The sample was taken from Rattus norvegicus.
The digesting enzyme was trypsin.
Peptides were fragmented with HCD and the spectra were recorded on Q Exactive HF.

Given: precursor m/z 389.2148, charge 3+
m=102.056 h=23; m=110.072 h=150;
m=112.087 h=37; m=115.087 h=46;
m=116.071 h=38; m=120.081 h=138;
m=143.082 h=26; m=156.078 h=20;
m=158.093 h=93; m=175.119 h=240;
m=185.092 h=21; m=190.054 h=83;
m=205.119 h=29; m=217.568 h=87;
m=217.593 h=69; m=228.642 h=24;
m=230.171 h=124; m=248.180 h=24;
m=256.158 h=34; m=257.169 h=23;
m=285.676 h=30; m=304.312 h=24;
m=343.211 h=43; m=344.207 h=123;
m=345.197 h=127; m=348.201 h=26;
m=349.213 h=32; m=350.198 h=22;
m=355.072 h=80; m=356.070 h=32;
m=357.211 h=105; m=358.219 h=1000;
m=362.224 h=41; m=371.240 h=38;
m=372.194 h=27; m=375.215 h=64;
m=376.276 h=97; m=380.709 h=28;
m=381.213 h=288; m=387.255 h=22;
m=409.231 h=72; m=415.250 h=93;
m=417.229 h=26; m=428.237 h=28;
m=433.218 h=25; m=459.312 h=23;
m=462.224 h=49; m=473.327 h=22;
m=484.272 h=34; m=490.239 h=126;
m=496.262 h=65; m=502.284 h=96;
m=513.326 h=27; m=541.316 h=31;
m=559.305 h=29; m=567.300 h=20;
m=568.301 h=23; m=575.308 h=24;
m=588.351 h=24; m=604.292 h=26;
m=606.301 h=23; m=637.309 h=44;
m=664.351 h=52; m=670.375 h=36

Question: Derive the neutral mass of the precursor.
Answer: The calculation (m/z − 1.00728) × 3 returns 1164.623 Da.

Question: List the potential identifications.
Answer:
1. [TMT6plex]-NASPASPHR (confidence 99%)

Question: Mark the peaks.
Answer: immonium H at 110.072; immonium R-NH3 at 112.087; y(1)-NH3 at 158.093; y(1) at 175.119; y(3)(2+) at 205.119; tag ion at 230.171; a(2) at 387.255; y(3) at 409.231; b(2) at 415.250; b(3)-H2O at 484.272; internal PASPH at 490.239; y(4) at 496.262; b(3) at 502.284; y(5) at 567.300; y(6) at 664.351; b(5) at 670.375

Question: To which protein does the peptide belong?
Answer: NIMA-related kinase 3 (Nek3, D3ZTD6), residues 354 to 362.